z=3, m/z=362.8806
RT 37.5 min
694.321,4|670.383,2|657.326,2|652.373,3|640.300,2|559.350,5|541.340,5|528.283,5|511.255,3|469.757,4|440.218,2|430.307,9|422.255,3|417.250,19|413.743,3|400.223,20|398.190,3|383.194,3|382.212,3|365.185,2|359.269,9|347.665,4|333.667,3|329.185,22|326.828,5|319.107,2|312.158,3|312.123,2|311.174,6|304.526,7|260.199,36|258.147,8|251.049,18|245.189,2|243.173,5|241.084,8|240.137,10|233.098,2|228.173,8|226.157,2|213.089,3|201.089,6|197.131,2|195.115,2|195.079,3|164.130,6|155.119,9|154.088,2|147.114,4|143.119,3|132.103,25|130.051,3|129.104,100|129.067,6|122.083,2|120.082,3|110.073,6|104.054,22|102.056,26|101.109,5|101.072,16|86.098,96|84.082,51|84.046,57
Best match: KEAAQEAVKL
Match confidence: high
Explained intensity: 60% | Neutral mass: 1085.620 Da
Ions assigned:
mz,ion
84.05,immonium E-H2O
84.08,immonium K-NH3
86.10,immonium L/I
101.07,immonium Q
101.11,a1+
102.06,immonium E
132.10,y1+
240.14,b2-H2O+
243.17,y2-NH3+
258.15,b2+
260.20,y2+
311.17,b3-H2O+
312.16,b3-NH3+
329.19,b3+
359.27,y3+
382.21,b4-H2O+
383.19,b4-NH3+
400.22,b4+
430.31,y4+
469.76,b9-NH3++
511.26,b5-NH3+
528.28,b5+
541.34,y5-H2O+
559.35,y5+
640.30,b6-NH3+
657.33,b6+
670.38,y6-NH3+

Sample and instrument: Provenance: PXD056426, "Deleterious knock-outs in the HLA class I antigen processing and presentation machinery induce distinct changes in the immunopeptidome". Sample source (organism): Homo sapiens. The sample: strain: HAP1; material: cultured cells; extract: HLA class I immunopeptides (W6/32 immunoprecipitation). The workflow contained no protease digestion step. Instrument used: Q Exactive HF. Fragmentation used: HCD.